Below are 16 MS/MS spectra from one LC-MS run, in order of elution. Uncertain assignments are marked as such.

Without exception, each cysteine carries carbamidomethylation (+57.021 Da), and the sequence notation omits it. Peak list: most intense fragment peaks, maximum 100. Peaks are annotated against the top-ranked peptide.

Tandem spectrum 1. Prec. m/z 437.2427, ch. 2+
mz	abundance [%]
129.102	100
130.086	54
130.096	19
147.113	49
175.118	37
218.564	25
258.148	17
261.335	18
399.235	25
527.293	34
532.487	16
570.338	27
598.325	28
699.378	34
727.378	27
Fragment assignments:
m/z 147.113: y1
m/z 399.235: b3
m/z 527.293: b4
m/z 598.325: b5
m/z 727.378: b6
m/z 129.102: y1-H2O
m/z 130.086: y1-NH3
m/z 258.148: y2-H2O
m/z 570.338: a5
m/z 699.378: a6
Interpretation: RIEQAEK (confidence 0.85)

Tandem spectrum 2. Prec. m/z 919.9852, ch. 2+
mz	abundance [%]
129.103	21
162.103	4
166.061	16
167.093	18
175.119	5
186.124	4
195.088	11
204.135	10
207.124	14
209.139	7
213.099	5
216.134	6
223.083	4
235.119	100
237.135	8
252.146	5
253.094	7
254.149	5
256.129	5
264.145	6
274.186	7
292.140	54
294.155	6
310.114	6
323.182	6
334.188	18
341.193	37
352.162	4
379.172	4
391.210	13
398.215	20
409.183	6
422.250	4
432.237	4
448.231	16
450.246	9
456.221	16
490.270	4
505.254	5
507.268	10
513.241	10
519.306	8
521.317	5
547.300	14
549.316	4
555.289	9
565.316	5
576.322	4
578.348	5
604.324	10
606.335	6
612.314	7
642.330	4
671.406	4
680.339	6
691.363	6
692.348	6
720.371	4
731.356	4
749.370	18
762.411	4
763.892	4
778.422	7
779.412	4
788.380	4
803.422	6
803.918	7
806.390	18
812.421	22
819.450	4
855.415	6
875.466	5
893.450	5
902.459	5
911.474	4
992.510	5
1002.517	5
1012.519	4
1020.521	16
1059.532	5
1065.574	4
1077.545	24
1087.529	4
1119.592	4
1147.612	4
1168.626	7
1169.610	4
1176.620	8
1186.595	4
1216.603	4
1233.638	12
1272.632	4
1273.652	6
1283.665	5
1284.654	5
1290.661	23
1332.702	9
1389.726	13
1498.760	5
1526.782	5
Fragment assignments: -
Interpretation: unknown

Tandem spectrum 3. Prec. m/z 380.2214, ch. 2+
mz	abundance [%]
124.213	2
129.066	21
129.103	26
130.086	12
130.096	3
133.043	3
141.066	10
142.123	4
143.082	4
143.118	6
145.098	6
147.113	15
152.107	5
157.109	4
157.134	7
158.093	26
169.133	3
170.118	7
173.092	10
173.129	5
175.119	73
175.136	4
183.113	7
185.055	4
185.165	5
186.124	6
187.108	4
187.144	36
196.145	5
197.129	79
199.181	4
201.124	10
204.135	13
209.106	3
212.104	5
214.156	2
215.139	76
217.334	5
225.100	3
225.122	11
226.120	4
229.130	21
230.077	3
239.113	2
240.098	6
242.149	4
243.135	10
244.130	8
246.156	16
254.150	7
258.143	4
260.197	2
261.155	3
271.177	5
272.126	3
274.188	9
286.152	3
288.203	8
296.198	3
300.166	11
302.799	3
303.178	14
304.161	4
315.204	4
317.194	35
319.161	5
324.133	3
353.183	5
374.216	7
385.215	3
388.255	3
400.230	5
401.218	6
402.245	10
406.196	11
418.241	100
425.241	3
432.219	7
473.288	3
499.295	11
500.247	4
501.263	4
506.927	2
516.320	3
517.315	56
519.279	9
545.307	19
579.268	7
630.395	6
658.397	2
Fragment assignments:
m/z 175.119: y1
m/z 246.156: y2
m/z 317.194: y3
m/z 418.241: y4
m/z 517.315: y5
m/z 630.395: y6
m/z 243.135: b2
m/z 157.109: y1-H2O
m/z 158.093: y1-NH3
m/z 229.130: y2-NH3
m/z 300.166: y3-NH3
m/z 400.230: y4-H2O
m/z 401.218: y4-NH3
m/z 499.295: y5-H2O
m/z 225.122: b2-H2O
m/z 425.241: b4-H2O
m/z 215.139: a2
m/z 143.082: int(AA)
m/z 145.098: int(TA-CO)
m/z 173.092: int(TA)
m/z 173.129: int(VT-CO)
m/z 183.113: int(VT-H2O)
m/z 201.124: int(VT)
m/z 226.120: int(TAA-H2O)
m/z 244.130: int(TAA)
Interpretation: ELVTAAR (confidence 0.98)

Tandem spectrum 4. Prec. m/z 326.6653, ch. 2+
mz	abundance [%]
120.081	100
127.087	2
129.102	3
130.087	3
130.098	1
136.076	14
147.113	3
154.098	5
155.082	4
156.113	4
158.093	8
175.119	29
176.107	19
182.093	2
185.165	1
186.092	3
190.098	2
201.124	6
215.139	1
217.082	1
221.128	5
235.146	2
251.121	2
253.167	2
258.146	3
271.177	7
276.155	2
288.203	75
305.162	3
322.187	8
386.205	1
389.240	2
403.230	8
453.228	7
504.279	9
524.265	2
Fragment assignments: -
Interpretation: no peptide assigned

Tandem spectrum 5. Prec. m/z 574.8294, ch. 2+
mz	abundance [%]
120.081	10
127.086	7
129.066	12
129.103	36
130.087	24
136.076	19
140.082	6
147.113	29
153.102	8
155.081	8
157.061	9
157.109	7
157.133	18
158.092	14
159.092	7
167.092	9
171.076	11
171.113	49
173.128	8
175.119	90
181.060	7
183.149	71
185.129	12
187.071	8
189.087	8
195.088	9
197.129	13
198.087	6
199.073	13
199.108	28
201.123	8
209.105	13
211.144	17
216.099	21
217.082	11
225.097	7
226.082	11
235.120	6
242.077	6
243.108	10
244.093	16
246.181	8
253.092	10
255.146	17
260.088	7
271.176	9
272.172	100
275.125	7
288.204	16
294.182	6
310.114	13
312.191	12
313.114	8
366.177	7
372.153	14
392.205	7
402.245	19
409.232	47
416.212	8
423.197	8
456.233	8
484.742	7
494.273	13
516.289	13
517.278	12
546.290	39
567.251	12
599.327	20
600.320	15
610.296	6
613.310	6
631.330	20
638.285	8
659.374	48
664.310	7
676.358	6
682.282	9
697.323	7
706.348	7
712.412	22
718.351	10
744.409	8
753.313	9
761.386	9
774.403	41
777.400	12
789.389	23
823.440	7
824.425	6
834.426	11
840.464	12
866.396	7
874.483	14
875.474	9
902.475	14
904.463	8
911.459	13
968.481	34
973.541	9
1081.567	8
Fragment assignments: -
Interpretation: unknown

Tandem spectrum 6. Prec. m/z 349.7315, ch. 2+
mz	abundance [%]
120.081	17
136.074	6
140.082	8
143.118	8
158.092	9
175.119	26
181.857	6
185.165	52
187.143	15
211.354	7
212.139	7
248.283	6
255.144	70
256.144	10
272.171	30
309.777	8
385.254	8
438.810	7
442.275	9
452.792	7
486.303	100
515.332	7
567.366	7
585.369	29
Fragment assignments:
m/z 585.369: y6
Interpretation: LPGVGKK (confidence 0.50)

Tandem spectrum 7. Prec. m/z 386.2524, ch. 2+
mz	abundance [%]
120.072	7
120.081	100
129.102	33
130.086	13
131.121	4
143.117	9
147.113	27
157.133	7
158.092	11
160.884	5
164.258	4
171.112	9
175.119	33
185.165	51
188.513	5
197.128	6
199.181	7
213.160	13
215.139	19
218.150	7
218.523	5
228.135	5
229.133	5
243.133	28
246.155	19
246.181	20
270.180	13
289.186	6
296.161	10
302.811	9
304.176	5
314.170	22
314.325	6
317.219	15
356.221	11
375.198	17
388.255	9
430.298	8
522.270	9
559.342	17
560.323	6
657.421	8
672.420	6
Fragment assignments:
m/z 147.113: y1
m/z 246.181: y2
m/z 317.219: y3
m/z 430.298: y4
m/z 559.342: y5
m/z 672.420: y6
m/z 213.160: b2
m/z 129.102: y1-H2O
m/z 130.086: y1-NH3
m/z 185.165: a2
m/z 296.161: int(EIA-H2O)
m/z 314.170: int(EIA)
Interpretation: VIEIAVK (confidence 0.95)

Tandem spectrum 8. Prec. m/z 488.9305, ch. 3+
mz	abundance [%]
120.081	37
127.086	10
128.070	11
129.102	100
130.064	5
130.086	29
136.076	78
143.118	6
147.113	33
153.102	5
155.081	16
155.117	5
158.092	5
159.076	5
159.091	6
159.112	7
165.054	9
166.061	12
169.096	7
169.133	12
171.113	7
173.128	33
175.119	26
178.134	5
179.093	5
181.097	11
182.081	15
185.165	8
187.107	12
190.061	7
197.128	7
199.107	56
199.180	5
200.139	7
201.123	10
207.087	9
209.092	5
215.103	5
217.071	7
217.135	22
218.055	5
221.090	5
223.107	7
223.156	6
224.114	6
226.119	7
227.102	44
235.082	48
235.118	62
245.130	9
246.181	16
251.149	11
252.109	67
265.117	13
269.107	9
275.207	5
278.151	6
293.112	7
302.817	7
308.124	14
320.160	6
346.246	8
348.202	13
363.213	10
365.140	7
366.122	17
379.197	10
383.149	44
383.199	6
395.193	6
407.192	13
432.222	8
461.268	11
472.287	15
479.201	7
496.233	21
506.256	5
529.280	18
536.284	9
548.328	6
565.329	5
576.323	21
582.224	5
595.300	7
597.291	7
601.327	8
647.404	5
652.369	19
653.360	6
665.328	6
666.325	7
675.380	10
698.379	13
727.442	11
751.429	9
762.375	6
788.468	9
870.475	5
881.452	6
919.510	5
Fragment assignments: -
Interpretation: unidentified

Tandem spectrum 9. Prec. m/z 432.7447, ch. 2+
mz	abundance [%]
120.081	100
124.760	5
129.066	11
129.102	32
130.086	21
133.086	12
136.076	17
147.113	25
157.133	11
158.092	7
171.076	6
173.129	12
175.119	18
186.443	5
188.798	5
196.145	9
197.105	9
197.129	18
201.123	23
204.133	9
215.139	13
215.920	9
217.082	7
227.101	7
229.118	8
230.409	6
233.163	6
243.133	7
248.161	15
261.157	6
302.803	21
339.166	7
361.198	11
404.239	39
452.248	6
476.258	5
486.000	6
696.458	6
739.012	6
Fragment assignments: -
Interpretation: not identified

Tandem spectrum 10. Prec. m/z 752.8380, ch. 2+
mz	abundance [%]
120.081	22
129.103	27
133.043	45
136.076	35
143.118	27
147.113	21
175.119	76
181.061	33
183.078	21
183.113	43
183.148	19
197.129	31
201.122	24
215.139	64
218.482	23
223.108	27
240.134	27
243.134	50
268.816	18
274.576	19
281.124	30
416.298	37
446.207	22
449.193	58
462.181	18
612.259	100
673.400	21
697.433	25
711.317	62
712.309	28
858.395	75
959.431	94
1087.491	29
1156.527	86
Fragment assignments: -
Interpretation: unassigned

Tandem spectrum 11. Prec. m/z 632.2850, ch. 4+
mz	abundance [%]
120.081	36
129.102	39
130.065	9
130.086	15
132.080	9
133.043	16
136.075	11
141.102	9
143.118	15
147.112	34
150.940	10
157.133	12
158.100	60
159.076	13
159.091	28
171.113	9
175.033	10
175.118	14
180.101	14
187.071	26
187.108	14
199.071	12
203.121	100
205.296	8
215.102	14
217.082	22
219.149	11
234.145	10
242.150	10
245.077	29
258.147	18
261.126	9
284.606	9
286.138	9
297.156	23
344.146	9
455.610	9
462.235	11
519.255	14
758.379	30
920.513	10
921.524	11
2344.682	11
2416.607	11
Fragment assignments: -
Interpretation: none found

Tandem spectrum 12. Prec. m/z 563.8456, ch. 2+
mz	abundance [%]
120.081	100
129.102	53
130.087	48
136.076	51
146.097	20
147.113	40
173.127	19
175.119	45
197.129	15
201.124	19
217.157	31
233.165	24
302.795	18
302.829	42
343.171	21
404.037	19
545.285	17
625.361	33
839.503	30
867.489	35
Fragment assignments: -
Interpretation: no reliable match

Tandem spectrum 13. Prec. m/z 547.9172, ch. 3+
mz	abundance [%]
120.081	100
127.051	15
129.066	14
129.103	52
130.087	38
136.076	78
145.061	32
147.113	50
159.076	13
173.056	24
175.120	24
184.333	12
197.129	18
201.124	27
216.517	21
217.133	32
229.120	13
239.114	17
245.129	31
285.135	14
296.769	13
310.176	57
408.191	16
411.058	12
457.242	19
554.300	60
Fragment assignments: -
Interpretation: no reliable match

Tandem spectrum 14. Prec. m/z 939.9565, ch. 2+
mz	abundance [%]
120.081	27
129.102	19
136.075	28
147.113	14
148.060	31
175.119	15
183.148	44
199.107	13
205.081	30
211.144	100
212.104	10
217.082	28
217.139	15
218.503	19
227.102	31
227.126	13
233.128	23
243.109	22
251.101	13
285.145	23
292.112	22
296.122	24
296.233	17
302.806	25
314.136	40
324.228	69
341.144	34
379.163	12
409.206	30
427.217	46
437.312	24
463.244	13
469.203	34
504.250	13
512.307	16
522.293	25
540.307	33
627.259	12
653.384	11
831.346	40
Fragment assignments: -
Interpretation: no confident match

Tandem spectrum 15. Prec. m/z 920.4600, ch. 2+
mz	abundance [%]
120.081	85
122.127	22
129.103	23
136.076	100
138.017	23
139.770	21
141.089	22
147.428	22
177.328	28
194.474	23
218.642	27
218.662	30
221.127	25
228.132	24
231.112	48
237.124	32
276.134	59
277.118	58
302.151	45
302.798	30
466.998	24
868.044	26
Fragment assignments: -
Interpretation: unknown

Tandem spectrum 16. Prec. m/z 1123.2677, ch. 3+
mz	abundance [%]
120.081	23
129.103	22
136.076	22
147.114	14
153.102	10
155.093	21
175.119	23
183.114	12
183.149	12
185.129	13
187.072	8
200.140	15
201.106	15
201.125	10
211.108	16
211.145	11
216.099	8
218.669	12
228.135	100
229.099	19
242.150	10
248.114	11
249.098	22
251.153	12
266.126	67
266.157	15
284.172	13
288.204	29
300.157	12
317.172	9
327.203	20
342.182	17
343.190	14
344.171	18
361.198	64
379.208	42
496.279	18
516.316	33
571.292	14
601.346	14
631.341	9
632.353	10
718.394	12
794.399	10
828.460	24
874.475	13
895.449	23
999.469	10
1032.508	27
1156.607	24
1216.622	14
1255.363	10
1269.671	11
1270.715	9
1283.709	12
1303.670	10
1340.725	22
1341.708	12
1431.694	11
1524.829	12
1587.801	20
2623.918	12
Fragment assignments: -
Interpretation: no peptide assigned

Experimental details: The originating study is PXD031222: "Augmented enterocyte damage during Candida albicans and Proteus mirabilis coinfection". The study's record names Candida albicans and Proteus mirabilis HI4320. Sample conditions: strain: HI4320; medium: KBM cell culture medium; treatment: none (unconditioned medium); time: 5 h. The proteins were cleaved with trypsin. Mass spectrometer used: Q Exactive HF.